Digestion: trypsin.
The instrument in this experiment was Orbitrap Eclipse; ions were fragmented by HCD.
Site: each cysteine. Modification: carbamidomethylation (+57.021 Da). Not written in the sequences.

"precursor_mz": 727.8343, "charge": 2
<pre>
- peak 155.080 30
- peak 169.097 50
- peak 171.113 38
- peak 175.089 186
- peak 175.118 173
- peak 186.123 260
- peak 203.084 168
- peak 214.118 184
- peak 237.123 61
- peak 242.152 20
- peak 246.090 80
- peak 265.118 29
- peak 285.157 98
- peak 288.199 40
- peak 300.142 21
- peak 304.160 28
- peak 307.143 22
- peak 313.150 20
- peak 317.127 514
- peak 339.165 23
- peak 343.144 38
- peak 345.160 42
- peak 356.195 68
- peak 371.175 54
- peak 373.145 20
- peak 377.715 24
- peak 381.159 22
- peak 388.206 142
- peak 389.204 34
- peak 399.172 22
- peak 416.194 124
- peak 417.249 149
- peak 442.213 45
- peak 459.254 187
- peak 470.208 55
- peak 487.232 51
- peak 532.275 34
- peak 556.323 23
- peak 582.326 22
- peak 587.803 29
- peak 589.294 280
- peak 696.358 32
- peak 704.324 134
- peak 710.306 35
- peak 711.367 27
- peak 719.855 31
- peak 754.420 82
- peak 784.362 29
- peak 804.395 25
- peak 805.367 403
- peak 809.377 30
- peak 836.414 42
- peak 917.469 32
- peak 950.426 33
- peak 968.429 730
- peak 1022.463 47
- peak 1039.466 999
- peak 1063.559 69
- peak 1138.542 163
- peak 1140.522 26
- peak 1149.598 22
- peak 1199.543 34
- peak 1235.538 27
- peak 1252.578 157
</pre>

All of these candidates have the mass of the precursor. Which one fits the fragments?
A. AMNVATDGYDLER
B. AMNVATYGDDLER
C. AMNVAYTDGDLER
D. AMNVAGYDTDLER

Option C: AMNVAYTDGDLER.

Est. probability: 99%
Marked peaks: 171.113 internal VA, 175.089 a2, 175.118 y1, 186.123 internal NV-CO, 203.084 b2, 214.118 internal NV, 237.123 internal YT-CO, 246.090 internal MN, 265.118 internal YT, 285.157 internal NVA, 304.160 y2, 317.127 b3, 345.160 internal MNV, 399.172 b4-NH3, 416.194 b4, 417.249 y3, 470.208 b5-NH3, 487.232 b5, 532.275 y4, 589.294 y5, 704.324 y6, 805.367 y7, 950.426 y8-H2O, 968.429 y8, 1039.466 y9, 1138.542 y10, 1252.578 y11